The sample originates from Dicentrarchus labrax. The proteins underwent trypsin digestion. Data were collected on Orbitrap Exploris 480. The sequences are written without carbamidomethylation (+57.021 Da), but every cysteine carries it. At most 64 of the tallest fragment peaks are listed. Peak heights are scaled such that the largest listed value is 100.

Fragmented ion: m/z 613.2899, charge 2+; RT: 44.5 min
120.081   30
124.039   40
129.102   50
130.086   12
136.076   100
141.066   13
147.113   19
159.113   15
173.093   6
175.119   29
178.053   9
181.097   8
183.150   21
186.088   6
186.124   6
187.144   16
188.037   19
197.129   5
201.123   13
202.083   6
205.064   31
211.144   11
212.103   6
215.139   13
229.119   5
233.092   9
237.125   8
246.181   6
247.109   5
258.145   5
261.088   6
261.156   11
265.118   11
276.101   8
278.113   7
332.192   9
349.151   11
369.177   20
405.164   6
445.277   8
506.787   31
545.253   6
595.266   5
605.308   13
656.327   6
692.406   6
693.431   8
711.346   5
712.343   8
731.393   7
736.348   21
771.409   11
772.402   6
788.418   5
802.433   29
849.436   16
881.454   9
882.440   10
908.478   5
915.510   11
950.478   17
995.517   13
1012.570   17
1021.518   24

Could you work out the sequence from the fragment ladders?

For precursor m/z 613.2899 and charge 2+: neutral mass 1224.565 Da.

y ions read from the C-terminal end; the starting point is water plus a proton (19.018):
y1 147.113: +128.095 = K
y2 261.156: +114.043 = N
y3 332.192: +71.036 = A
y4 445.277: +113.085 = L/I
y5 605.308: +160.031 = C(+57.02)
y6 736.348: +131.040 = M
y7 849.436: +113.088 = L/I
y8 950.478: +101.042 = T
y9 1021.518: +71.040 = A
What is left from the last y ion to MH+: 204.05 = perhaps G + M(+15.99) (order unknown)

b series | from N-terminus | start H+ (1.007):
b2 205.064: +204.057 = perhaps G + M(+15.99) (order unknown)
b3 276.101: +71.037 = A

Together the steps give [204.057]ATLMCLANK, with each open stretch written as its mass. Read L as L or I.

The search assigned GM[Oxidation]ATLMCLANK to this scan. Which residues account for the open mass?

204.057 Da is GM[Oxidation], whose residues add up to 204.057.
The whole peptide comes to 1224.566 Da, against 1224.565 measured.

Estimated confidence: 99%
Ions assigned: 147.113 = y1 | 261.156 = y2 | 332.192 = y3 | 445.277 = y4 | 605.308 = y5 | 736.348 = y6 | 849.436 = y7 | 950.478 = y8 | 1021.518 = y9 | 205.064 = b2 | 276.101 = b3 | 129.102 = y1-H2O | 130.086 = y1-NH3 | 141.066 = b2-CH4SO | 212.103 = b3-CH4SO | 405.164 = internal LMC